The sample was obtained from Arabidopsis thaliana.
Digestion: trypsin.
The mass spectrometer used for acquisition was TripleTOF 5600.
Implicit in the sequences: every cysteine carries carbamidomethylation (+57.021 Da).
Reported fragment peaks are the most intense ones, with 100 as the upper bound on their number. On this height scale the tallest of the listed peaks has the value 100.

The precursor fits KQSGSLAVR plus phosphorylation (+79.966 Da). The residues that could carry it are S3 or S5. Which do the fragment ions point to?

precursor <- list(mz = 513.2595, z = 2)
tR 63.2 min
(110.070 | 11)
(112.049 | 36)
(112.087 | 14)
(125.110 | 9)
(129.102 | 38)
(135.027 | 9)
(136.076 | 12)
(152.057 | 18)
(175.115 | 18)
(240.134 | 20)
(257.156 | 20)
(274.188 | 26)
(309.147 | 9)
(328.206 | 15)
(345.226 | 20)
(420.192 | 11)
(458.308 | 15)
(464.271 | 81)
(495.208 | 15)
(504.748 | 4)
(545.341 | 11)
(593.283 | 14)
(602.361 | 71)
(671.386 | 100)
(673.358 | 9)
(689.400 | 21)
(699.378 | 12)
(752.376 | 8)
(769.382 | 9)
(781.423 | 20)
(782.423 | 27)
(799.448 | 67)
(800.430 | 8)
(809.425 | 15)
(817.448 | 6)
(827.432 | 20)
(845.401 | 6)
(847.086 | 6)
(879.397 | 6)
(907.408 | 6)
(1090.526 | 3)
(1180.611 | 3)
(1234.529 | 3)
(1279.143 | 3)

Supporting ion data: y5+ at 545.341 and y6+ at 602.361. Fit: S3, not S5. Site assignment: S3 (KQS(ph)GSLAVR).

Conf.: 0.99
Peak annotations: 671.386 y7-H3PO4+; 464.271 parent-H3PO4++; 602.361 y6+; 799.448 y8-H3PO4+; 274.188 y2+; 240.134 b2-NH3+; 257.156 b2+; 345.226 y3+; 458.308 y4+; 112.087 immonium R-NH3; 545.341 y5+; 879.397 y8-H2O+; 504.748 parent-NH3++